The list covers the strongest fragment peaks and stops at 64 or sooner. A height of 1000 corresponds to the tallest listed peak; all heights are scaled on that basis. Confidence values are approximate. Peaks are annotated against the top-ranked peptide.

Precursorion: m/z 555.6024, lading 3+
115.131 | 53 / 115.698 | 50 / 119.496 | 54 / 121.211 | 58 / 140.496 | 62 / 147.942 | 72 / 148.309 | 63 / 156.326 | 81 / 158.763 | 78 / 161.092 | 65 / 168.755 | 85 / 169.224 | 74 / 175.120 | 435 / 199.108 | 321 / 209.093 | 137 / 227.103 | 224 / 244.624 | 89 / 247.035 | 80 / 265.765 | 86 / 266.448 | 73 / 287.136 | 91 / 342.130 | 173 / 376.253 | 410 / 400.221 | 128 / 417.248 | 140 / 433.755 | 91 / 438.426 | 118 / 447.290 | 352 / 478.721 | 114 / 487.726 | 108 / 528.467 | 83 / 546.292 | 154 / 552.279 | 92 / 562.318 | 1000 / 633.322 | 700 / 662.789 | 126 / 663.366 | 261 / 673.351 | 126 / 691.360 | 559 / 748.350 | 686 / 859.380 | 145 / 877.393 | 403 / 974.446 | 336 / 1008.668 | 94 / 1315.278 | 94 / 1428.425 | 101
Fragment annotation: y1 175.120, int EP-CO 199.108, int EP-H2O 209.093, int EP 227.103, y2-NH3 287.136, int DEP 342.130, b1 376.253, y3-NH3 400.221, y3 417.248, b2 447.290, y8-H2O 2+ 478.721, y8 2+ 487.726, y4 546.292, b3 562.318, y5 633.322, a4 663.366, b4-H2O 673.351, b4 691.360, y6 748.350, y7-H2O 859.380, y7 877.393, y8 974.446
Possible peptides:
1. [+304.2071]-AADEPEDSELER - 0.99
Elemental formula: C62[13C]7H110N16[15N]2O29; Calculated mass: 1663.7862 Da; Taxon: Mus musculus; Observed mass: 1663.785 Da

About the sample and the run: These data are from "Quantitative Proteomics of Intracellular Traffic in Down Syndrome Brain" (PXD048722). Sample organism: Mus musculus. Conditions of this sample: strain: Ts65Dn x B6C3F1 offspring; material: cerebral cortex synaptic fraction; extract: Triton-insoluble synaptic fraction. Digestion: trypsin. Data were collected on Orbitrap Fusion.